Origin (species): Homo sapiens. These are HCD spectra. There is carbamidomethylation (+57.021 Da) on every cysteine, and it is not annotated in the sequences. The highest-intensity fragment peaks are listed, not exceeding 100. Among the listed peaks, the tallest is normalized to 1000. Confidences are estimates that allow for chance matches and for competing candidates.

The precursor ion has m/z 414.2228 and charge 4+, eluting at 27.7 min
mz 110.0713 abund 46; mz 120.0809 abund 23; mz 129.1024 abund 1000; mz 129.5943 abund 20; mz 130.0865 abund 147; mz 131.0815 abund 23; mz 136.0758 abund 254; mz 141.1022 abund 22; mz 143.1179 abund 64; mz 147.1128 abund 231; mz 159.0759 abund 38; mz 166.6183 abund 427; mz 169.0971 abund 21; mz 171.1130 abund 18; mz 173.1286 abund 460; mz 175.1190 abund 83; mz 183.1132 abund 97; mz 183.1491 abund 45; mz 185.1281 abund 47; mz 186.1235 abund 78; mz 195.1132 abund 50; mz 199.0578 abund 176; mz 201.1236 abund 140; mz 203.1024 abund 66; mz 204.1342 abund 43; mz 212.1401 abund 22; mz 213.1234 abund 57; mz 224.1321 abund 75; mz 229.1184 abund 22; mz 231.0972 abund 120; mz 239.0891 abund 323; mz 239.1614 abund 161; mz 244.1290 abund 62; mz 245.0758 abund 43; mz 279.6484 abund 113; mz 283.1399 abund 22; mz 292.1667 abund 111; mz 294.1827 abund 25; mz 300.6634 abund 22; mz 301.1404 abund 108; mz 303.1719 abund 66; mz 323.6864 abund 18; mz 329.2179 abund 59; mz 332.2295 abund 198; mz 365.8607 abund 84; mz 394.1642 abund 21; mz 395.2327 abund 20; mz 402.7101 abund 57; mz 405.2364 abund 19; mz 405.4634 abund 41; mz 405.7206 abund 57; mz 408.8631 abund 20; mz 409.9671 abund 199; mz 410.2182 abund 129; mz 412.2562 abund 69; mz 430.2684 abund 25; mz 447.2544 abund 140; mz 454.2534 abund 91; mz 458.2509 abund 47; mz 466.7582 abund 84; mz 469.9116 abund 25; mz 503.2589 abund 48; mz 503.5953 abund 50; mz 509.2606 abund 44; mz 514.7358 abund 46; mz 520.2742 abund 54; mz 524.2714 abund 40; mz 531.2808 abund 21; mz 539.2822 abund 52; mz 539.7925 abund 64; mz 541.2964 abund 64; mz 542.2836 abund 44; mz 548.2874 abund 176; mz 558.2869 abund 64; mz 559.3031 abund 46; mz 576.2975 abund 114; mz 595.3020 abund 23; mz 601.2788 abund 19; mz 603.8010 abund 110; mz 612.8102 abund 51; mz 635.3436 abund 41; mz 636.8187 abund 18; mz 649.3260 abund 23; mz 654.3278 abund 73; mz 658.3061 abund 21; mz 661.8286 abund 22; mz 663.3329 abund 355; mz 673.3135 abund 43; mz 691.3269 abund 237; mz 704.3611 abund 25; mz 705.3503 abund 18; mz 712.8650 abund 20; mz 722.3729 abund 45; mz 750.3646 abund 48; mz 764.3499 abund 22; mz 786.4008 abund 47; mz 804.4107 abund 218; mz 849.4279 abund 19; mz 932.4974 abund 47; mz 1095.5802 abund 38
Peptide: KTVTEYKIDEDGKK - 99%
Modified residues: none
Chemical formula: C72H120N18O26
Precursor error: -0.0 ppm
Share of listed intensity explained: 76%
Bond coverage: 12 of 13
Source protein: Eukaryotic translation initiation factor 3 subunit G (EIF3G, O75821)
Residues: 65-78
Residues the ladder does not order: G12-K13
Ion assignments:
  129.1024 y1-H2O
  129.5943 y2-NH3++
  130.0865 y1-NH3
  136.0758 immonium Y
  147.1128 y1
  166.6183 y3++
  173.1286 int TV-CO
  183.1132 int TV-H2O
  186.1235 int GK
  201.1236 int TV
  203.1024 int TE-CO
  212.1401 b2-H2O
  213.1234 b2-NH3
  224.1321 y4++
  229.1184 int ID
  231.0972 int TE
  245.0758 int DE
  279.6484 y5-H2O++
  292.1667 int YK
  329.2179 b3
  332.2295 y3
  365.8607 y9+++
  394.1642 int TEY
  402.7101 y7++
  409.9671 parent-NH3++++
  410.2182 parent-NH3++++ iso1
  412.2562 b4-H2O
  430.2684 b4
  447.2544 y4
  466.7582 y8++
  503.2589 b13+++
  503.5953 b13+++ iso1
  509.2606 y13+++
  520.2742 int YKID
  531.2808 b9-NH3++
  539.2822 y9-H2O++
  539.7925 b9++
  541.2964 b5-H2O
  542.2836 b5-NH3
  548.2874 y9++
  558.2869 y5-H2O
  559.3031 b5
  576.2975 y5
  595.3020 b10-H2O++
  603.8010 y10-H2O++
  612.8102 y10++
  654.3278 y11-H2O++
  661.8286 b11++
  663.3329 y11++
  673.3135 y6-H2O
  691.3269 y6
  704.3611 b6-H2O
  705.3503 b6-NH3
  712.8650 y12++
  722.3729 b6
  786.4008 y7-H2O
  804.4107 y7
  932.4974 y8
  1095.5802 y9